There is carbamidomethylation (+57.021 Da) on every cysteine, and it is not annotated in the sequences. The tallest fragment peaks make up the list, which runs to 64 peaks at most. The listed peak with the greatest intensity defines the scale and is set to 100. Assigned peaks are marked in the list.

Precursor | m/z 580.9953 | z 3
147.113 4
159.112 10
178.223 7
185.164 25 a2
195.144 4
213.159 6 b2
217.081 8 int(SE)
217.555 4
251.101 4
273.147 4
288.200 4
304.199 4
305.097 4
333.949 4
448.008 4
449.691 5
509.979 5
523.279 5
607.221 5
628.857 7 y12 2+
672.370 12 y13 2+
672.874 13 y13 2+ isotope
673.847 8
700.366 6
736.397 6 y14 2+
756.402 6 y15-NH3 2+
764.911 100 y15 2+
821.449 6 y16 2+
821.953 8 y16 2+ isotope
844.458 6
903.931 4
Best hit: VIGQSEAVTAVANAVRR - very likely, 90%
Monoisotopic mass: 1739.9642 Da; Explained intensity: 67%; Bond coverage: 5 of 16; Neutral mass: 1739.964 Da

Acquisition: Cleaved with trypsin. Fragment spectra were generated by HCD and measured on Orbitrap Fusion Lumos.